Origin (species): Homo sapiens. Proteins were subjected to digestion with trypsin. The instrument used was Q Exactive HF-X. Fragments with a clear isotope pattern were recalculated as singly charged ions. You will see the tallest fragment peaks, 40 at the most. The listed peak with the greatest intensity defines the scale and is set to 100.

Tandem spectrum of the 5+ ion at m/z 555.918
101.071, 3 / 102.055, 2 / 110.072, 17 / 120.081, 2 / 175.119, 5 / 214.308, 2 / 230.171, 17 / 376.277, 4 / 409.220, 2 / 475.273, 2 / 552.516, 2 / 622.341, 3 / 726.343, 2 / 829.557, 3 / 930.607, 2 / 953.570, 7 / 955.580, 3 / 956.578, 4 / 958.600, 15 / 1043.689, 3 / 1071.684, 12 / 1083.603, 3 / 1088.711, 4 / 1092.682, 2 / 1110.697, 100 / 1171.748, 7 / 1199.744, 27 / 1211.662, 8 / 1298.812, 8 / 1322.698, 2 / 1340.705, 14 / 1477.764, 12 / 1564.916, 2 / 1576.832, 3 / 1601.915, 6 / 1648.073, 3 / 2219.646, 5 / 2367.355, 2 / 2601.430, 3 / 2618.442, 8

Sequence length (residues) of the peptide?
A total of 17 residues.

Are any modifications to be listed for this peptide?
Yes, it has a TMT 6/10/11-plex tag on the N-terminus, a TMT 6/10/11-plex tag on K2 and a TMT 6/10/11-plex tag on K11.

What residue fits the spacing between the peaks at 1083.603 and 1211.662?
The residue matching the gap of 128.059 is glutamine (Q), residue mass 128.059.

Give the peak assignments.
175.119 y1, 409.220 y3, 726.343 y6, 1083.603 y7, 1211.662 y8, 1340.705 y9, 1477.764 y10, 1576.832 y11, 829.557 b3, 958.600 b4, 1071.684 b5, 1199.744 b6, 1298.812 b7, 1564.916 b9, 2367.355 b14, 1322.698 y9-H2O, 930.607 a4, 1043.689 a5, 1171.748 a6, 552.516 precursor-NH3^5, 101.071 imm(Q), 102.055 imm(E), 110.072 imm(H), 120.081 imm(F), 230.171 cleaved tag

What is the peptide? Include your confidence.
{"[+229.1629]-LK[+229.1629]EELQVHEQK[+229.1629]TSEFSR": 0.99}